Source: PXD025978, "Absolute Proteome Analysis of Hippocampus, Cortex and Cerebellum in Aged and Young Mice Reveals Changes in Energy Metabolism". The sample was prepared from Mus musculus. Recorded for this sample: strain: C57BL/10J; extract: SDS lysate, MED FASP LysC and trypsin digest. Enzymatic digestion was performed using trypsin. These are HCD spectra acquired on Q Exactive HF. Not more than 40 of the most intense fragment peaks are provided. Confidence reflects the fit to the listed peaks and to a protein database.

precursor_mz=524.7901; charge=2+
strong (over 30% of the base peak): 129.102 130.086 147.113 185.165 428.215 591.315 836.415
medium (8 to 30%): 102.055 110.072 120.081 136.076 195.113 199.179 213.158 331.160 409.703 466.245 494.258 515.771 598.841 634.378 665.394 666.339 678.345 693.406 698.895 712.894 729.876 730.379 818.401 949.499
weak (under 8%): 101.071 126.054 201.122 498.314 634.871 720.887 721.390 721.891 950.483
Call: VLGTSPPSYK 99%
Elemental formula: C48H77N11O15 | Calculated mass: 1047.5601 Da | Error: +5.3 ppm | Source protein: Hyaluronan and proteoglycan link protein 2 (Hapln2, Q9ESM3) | Protein positions: 59-68 | Residues whose order the peaks leave open: G3-T4, P7-Y9
Ions assigned:
  147.11 y1
  494.26 y4
  591.32 y5
  678.35 y6
  836.42 y8
  949.50 y9
  213.16 b2
  129.10 y1-H2O
  130.09 y1-NH3
  331.16 y6-NH3^2+
  818.40 y8-H2O
  409.70 y8-H2O^2+
  466.25 y9-H2O^2+
  721.39 b8-H2O
  185.17 a2
  195.11 internal-PP
  136.08 imm Y